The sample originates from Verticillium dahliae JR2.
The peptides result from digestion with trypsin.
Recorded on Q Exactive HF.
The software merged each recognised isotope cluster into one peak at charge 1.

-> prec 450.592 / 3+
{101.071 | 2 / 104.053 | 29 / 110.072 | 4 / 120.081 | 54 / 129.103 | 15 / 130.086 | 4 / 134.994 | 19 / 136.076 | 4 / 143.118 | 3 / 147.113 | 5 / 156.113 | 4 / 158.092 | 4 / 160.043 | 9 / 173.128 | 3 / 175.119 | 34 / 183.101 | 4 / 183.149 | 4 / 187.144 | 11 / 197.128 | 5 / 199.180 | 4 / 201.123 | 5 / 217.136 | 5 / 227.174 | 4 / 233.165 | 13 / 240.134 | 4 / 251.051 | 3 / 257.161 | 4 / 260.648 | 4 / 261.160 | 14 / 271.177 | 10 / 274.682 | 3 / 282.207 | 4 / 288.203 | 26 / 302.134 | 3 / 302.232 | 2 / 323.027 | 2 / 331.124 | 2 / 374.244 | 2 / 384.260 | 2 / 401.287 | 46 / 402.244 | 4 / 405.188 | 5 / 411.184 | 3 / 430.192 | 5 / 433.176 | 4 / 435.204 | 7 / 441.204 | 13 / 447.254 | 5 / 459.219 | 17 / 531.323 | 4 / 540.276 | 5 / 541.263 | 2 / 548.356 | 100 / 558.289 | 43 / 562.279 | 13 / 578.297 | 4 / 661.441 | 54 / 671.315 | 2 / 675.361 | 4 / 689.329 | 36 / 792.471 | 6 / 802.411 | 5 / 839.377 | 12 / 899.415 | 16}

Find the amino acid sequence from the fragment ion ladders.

The precursor, m/z 450.592 with charge state 3+, has neutral mass 1348.754 Da.

y series, C-terminal end first, starting from the mass of water plus a proton (19.018):
y1 175.119: +156.101 = R
y2 288.203: +113.084 = L/I
y3 401.287: +113.084 = L/I
y4 548.356: +147.069 = F
y5 661.441: +113.085 = L/I
From the final y ion to the full peptide (MH+): 688.32 = a stretch that the mass alone does not identify

Reading the b ions from the N-terminus, with a proton (1.007) as the start:
b2 257.161: +256.154 = tentatively K + Q, order unknown
b4 459.219: +202.058 = tentatively A + M, or D + S, order unknown
b5 558.289: +99.070 = V
b6 689.329: +131.040 = M
b7 802.411: +113.082 = L/I

Together the steps give [256.154][202.058]VMLFLLR, with each open stretch written as its mass. L stands for leucine or isoleucine, which have the same mass.

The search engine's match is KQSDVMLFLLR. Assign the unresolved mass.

KQ accounts for the 256.154 gap (calc. 256.154).
SD accounts for the 202.058 gap (calc. 202.059).
Its calculated mass is 1348.754 Da, and the precursor gives 1348.754.

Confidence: almost certain
Fragment annotation: y1 at 175.119, y2 at 288.203, y3 at 401.287, y4 at 548.356, y4++ at 274.682, y5 at 661.441, b2 at 257.161, b4 at 459.219, b5 at 558.289, b6 at 689.329, b7 at 802.411, y1-NH3 at 158.092, y2-NH3 at 271.177, y3-NH3 at 384.260, b2-NH3 at 240.134, b5-H2O at 540.276, b5-NH3 at 541.263, b6-H2O at 671.315, int LL-CO at 199.180, int LL at 227.174, int LF-CO at 233.165, int LF at 261.160, int SDV at 302.134, int QSD at 331.124, int LFL at 374.244, int QSDV at 430.192, int SDVM at 433.176, immonium Q at 101.071, immonium M at 104.053, immonium F at 120.081